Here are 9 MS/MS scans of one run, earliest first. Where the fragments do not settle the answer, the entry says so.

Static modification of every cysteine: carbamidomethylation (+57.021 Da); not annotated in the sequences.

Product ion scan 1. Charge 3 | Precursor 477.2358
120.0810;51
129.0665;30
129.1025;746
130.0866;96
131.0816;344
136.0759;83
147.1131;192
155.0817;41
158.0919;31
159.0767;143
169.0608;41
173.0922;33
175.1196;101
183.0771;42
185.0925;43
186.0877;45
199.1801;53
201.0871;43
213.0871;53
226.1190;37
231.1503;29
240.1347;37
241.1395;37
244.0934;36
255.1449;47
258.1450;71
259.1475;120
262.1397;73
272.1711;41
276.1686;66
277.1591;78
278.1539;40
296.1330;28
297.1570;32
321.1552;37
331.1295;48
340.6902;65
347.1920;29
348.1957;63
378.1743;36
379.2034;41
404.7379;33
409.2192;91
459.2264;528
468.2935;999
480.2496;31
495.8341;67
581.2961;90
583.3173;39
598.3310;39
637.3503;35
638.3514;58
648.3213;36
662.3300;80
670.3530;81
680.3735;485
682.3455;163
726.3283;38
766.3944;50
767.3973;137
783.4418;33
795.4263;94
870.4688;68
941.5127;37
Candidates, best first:
#1 SASDQASLGTHIDK	probable, 95%
Mods: none
Measured neutral mass: 1428.686 Da
Peptide ends: one end was not made by the enzyme
Ions assigned: 129.1025 is y1-H2O; 130.0866 is y1-NH3; 131.0816 is a2; 147.1131 is y1; 159.0767 is b2; 262.1397 is y2; 670.3530 is y6; 783.4418 is y7; 870.4688 is y8; 941.5127 is y9

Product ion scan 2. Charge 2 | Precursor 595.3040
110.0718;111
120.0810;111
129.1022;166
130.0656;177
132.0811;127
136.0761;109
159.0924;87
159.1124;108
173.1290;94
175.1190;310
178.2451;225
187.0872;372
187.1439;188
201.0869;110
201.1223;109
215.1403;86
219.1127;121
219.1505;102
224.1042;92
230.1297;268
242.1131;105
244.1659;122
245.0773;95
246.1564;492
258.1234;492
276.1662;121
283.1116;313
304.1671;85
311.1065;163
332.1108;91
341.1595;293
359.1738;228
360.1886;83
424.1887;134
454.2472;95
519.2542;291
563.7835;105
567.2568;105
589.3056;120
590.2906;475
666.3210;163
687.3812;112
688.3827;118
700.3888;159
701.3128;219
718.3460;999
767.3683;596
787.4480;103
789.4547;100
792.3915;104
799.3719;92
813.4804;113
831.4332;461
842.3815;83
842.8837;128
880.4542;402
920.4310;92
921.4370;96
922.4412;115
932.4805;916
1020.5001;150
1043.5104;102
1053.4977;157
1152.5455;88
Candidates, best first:
#1 AWTIQAGTN(+0.98)AR	secure, 98%
Mods: deamidation on N9
Protein: Ribosome-binding ATPase YchF (ychF, Q2RFN0)
Measured neutral mass: 1188.593 Da
Ions assigned: 159.0924 is imm(W); 175.1190 is y1; 187.1439 is int(TI-CO); 215.1403 is int(TI); 230.1297 is a2; 246.1564 is y2; 258.1234 is b2; 341.1595 is b3-H2O; 359.1738 is b3; 454.2472 is b4-H2O; 519.2542 is y5; 590.2906 is y6; 718.3460 is y7; 831.4332 is y8; 932.4805 is y9

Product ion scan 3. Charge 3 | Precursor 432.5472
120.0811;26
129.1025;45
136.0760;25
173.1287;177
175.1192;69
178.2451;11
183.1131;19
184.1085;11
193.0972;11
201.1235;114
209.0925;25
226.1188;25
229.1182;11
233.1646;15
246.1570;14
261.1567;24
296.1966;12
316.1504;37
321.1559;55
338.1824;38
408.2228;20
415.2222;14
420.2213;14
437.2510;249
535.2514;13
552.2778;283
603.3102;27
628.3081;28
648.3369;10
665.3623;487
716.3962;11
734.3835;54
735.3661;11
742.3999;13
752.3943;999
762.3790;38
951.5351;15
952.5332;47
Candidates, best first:
#1 LSDVFEDEIAR via the M+2 peak	favoured, 65%
Measured neutral mass: 1294.620 Da (M+2 peak)
Ions assigned: 120.0811 is imm(F); 173.1287 is a2; 175.1192 is y1; 183.1131 is b2-H2O; 201.1235 is b2; 246.1570 is y2; 316.1504 is b3; 415.2222 is b4; 603.3102 is y5

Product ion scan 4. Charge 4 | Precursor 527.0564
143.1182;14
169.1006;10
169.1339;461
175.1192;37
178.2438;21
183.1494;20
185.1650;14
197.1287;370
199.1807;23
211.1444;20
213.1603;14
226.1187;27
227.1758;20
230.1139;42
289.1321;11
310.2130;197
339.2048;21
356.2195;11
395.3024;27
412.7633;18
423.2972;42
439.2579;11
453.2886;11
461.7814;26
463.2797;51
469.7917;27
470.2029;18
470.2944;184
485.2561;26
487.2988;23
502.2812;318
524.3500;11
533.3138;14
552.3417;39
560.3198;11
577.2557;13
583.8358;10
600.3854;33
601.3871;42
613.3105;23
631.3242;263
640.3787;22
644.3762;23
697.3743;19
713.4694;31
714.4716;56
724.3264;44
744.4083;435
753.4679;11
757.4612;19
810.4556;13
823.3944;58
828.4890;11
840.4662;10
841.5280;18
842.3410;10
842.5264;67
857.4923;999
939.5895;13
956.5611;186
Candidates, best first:
#1 SSLRPVINATGVVLHTNLGR via the M+1 peak	probable, 90%
Mods: none
Measured neutral mass: 2104.196 Da (M+1 peak)
Ions assigned: 175.1192 is y1; 533.3138 is y10++; 560.3198 is y5; 583.8358 is y11++; 640.3787 is b6; 697.3743 is y6; 753.4679 is b7; 810.4556 is y7; 956.5611 is y18-H2O++

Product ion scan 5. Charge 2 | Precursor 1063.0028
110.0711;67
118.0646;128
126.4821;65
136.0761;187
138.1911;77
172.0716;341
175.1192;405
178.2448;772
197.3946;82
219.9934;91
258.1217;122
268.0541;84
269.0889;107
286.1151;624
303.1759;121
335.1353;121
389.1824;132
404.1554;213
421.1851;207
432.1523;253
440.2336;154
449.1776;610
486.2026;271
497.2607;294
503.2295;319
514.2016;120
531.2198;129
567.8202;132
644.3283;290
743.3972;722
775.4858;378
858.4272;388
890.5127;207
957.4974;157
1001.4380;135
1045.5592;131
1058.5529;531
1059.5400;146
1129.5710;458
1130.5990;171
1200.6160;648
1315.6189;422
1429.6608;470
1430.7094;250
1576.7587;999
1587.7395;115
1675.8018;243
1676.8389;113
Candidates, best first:
#1 NGNYVFNDAATVDVFGHQR via the M+1 peak	secure, 99%
Mods: none
Protein: Pyrophosphate--fructose 6-phosphate 1-phosphotransferase (pfp, Q2RJ41)
Measured neutral mass: 2123.991 Da (M+1 peak)
Ions assigned: 110.0711 is imm(H); 136.0761 is imm(Y); 172.0716 is b2; 175.1192 is y1; 258.1217 is a3; 269.0889 is b3-NH3; 286.1151 is b3; 303.1759 is y2; 335.1353 is int(GNY); 421.1851 is a4; 432.1523 is b4-NH3; 440.2336 is y3; 449.1776 is b4; 497.2607 is y4; 531.2198 is b5-NH3; 644.3283 is y5; 743.3972 is y6; 858.4272 is y7; 957.4974 is y8; 1058.5529 is y9; 1129.5710 is y10; 1200.6160 is y11; 1315.6189 is y12; 1429.6608 is y13; 1576.7587 is y14; 1675.8018 is y15

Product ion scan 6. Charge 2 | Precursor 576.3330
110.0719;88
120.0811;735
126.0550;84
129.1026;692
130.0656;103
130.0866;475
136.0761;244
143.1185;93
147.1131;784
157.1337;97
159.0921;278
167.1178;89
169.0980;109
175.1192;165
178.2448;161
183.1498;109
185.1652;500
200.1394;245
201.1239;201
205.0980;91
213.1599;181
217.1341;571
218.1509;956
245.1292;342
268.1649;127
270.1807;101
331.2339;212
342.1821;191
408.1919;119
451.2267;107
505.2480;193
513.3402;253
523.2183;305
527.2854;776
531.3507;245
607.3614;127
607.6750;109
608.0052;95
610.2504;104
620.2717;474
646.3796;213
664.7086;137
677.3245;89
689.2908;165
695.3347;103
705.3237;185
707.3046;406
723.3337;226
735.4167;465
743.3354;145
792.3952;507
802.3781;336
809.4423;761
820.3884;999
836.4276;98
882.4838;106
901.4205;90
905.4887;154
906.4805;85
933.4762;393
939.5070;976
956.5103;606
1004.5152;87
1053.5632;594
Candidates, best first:
#1 LVGFGATALFR	probable, 85%
Mods: none
Protein: Uncharacterized protein (Moth_0338, Q2RLL7)
Measured neutral mass: 1150.651 Da
Peptide ends: one end was not made by the enzyme
Ions assigned: 120.0811 is imm(F); 175.1192 is y1; 185.1652 is a2; 213.1599 is b2; 270.1807 is b3; 607.3614 is y5; 735.4167 is y7; 882.4838 is y8; 939.5070 is y9

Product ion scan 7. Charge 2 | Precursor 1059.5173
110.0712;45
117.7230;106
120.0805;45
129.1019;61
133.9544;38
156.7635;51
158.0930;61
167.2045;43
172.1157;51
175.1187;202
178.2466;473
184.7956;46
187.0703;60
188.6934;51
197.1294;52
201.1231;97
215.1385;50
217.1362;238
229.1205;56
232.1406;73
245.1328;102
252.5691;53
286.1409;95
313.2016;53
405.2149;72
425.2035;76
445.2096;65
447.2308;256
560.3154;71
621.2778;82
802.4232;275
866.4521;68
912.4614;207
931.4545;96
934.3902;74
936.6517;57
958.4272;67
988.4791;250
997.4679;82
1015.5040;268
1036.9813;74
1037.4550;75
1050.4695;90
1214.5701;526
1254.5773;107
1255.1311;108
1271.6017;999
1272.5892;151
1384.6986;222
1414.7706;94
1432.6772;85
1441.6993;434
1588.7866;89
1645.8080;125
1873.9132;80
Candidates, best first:
#1 MILDGFGLGPEGEGNAISQGR	secure, 99%
Mods: none
Measured neutral mass: 2117.020 Da
Peptide ends: one end was not made by the enzyme
Ions assigned: 120.0805 is imm(F); 158.0930 is y1-NH3; 175.1187 is y1; 187.0703 is int(EG); 201.1231 is int(IS); 217.1362 is a2; 229.1205 is int(LD); 232.1406 is y2; 245.1328 is b2; 286.1409 is int(LDG); 447.2308 is y4; 560.3154 is y5; 802.4232 is y8; 931.4545 is y9; 988.4791 is y10; 1214.5701 is y12; 1254.5773 is y13-NH3; 1271.6017 is y13; 1384.6986 is y14; 1441.6993 is y15; 1588.7866 is y16; 1645.8080 is y17; 1873.9132 is y19

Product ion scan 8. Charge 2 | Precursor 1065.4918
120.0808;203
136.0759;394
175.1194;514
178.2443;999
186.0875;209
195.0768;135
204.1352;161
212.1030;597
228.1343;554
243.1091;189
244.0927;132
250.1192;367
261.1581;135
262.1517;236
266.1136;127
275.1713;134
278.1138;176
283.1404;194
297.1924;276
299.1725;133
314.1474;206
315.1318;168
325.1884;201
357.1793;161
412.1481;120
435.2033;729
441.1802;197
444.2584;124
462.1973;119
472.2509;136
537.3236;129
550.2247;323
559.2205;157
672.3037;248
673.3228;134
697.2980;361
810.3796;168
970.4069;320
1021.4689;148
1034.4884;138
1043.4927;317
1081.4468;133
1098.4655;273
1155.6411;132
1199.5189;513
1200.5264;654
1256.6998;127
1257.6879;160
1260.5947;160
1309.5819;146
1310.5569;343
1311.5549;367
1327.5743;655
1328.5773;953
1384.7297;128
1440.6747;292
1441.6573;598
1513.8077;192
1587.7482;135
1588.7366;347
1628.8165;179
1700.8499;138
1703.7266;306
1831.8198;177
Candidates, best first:
#1 INAGADFIQTQCIFDMER via the M+1 peak	uncertain, 60%
#2 INAGADFIQ(+0.98)TQCIFDMER	outside chance, 15%
Measured neutral mass: 2128.969 Da (M+1 peak)
Ions assigned (first sequence): 120.0808 is imm(F); 175.1194 is y1; 228.1343 is b2; 243.1091 is int(NAG); 244.0927 is int(GAD); 299.1725 is b3; 314.1474 is int(NAGA); 315.1318 is int(AGAD); 435.2033 is y3; 550.2247 is y4; 672.3037 is b7-NH3; 697.2980 is y5; 810.3796 is y6; 970.4069 is y7; 1081.4468 is y8-NH3; 1098.4655 is y8; 1199.5189 is y9; 1200.5264 is y9 isotope; 1309.5819 is y10-H2O; 1310.5569 is y10-NH3; 1311.5549 is y10-NH3 isotope; 1327.5743 is y10; 1328.5773 is y10 isotope; 1440.6747 is y11; 1587.7482 is y12

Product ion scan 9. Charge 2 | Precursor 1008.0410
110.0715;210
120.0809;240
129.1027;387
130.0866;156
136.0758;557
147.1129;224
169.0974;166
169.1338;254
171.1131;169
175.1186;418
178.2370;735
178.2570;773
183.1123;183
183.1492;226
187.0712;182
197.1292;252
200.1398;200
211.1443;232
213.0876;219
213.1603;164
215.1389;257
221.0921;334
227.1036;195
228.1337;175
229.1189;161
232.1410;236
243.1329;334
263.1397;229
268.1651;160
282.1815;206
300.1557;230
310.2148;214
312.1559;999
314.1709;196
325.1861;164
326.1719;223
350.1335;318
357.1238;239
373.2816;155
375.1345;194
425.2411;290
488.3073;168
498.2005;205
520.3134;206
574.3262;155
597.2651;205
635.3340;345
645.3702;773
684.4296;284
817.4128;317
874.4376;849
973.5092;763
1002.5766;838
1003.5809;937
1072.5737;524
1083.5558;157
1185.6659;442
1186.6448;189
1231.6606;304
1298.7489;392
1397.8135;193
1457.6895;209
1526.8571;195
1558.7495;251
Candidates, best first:
#1 EMNIEVLLVVGGDGTLAGAR via the M+1 peak	secure, 99%
Mods: none
Measured neutral mass: 2014.067 Da (M+1 peak)
Ions assigned: 175.1186 is y1; 357.1238 is b3-H2O; 375.1345 is b3; 645.3702 is y7; 817.4128 is y9; 874.4376 is y10; 973.5092 is y11; 1072.5737 is y12; 1185.6659 is y13; 1298.7489 is y14; 1397.8135 is y15; 1526.8571 is y16

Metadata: Taxonomy: Moorella thermoacetica ATCC 39073. Sample details: strain: ATCC 39073. Digestion: trypsin. Which instrument and fragmentation? Orbitrap Fusion Lumos and HCD.